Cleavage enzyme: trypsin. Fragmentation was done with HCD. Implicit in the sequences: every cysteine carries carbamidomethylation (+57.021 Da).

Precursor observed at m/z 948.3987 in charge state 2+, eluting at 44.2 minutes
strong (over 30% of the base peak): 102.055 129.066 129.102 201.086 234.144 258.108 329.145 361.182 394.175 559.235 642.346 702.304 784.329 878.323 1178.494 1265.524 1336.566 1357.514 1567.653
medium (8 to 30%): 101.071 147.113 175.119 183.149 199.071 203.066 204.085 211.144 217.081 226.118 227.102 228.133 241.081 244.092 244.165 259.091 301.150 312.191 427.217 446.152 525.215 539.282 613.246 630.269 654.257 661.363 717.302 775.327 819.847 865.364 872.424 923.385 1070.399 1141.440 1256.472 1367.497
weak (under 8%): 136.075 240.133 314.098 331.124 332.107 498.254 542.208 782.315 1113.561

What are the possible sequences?
  GAEAPLTDACQQEMCSK	firm

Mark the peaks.
101.071: a2 | 102.055: immonium E | 129.066: b2 | 129.102: y1-H2O | 147.113: y1 | 234.144: y2 | 258.108: b3 | 301.150: a4 | 312.191: internal PLT | 329.145: b4 | 394.175: y3 | 427.217: internal PLTD | 498.254: internal PLTDA | 525.215: y4 | 539.282: b6 | 654.257: y5 | 775.327: y13-H2O^2+ | 782.315: y6 | 784.329: y13^2+ | 819.847: y14^2+ | 1070.399: y8 | 1141.440: y9 | 1256.472: y10 | 1357.514: y11 | 1567.653: y13

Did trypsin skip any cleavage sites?
It has none.

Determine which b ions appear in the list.
b2, b3, b4 and b6.